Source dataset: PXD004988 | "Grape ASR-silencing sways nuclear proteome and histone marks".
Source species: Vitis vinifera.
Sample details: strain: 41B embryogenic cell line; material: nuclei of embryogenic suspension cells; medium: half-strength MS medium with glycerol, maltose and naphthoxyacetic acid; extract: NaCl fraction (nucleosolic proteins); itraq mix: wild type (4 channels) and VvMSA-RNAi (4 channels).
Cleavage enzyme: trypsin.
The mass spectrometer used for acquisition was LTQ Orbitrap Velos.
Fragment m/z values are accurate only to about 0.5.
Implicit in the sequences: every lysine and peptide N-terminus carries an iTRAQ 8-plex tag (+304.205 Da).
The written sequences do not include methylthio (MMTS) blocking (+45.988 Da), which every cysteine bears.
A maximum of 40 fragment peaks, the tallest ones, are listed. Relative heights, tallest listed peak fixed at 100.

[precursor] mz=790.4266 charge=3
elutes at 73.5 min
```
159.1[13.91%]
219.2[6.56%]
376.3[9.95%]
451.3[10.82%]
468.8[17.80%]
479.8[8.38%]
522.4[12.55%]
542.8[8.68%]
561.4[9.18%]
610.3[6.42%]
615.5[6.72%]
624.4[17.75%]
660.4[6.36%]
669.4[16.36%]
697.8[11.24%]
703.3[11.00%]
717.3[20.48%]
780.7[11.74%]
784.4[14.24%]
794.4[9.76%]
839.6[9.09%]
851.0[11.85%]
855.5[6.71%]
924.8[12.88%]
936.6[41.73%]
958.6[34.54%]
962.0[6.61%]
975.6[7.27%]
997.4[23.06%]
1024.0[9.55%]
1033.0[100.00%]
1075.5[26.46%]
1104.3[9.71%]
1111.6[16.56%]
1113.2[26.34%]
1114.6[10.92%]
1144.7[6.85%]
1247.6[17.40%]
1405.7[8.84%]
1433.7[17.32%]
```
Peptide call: unassigned